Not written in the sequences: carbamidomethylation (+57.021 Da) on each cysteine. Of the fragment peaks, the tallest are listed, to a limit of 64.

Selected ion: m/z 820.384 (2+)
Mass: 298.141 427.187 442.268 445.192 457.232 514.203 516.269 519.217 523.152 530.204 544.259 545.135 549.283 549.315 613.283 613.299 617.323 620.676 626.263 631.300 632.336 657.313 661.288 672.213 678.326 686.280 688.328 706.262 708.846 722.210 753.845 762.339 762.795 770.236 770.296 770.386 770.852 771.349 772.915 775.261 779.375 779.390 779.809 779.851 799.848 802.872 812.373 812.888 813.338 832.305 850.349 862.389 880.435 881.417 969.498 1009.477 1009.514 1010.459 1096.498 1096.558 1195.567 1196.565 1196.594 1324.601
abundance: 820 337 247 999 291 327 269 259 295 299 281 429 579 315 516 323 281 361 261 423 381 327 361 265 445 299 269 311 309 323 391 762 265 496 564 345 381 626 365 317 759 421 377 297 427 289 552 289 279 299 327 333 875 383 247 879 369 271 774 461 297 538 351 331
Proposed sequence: DLSEVSETTESTDVK (confidence 99%)
Formula: C66H110N16O32; Bonds covered: 8 of 14; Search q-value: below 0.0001; From protein: N-alpha-acetyltransferase 10 (NAA10, P41227); Organism: Homo sapiens; Residues the ladder does not order: D1-S3, S11-K15
Peak identities:
298.14 → b3-H2O
427.19 → b4-H2O
445.19 → b4
516.27 → a5
544.26 → b5
549.28 → y5
613.28 → b6-H2O
631.30 → b6
678.33 → y6
762.34 → y7-NH3
779.38 → y7
880.44 → y8
1009.48 → y9
1096.50 → y10
1195.57 → y11
1324.60 → y12

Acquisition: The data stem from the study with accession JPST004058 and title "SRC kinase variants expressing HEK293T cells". Source organism: Homo sapiens. HEK293T cells expressing GFP-fused SRC kinase domain variants were compared with GFP-only control cells. Phosphopeptides were enriched and analysed by phosphoproteomics to study the effects of the variants. The sample: strain: HEK293T; material: cell lysate; extract: TiO2 phosphopeptide enrichment. The proteins were cleaved with trypsin.